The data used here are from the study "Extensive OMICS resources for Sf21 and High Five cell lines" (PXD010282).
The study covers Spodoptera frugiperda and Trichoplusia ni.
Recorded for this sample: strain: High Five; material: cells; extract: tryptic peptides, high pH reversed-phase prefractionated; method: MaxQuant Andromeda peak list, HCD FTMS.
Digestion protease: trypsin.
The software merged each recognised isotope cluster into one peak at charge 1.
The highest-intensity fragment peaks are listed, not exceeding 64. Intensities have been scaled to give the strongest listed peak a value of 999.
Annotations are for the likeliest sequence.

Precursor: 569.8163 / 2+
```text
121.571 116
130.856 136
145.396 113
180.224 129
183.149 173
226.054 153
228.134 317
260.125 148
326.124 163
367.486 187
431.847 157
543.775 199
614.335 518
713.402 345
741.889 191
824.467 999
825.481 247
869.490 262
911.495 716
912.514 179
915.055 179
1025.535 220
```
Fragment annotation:
ion	m/z
y4	614.34
y6 +PI	824.47
y7 +S	911.50
y8 +N	1025.54
b2 +LN	228.13
Proposed sequence: LNSPIYYLR
Match confidence: 0.98
Modifications: none; Precursor mass error: -0.2 ppm; Matched intensity: 47%; Bond coverage: 4 of 8; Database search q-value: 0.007; Taxon: Trichoplusia ni; Neutral mass: 1137.618 Da; Order not shown by the fragments: P4-I5, Y6-R9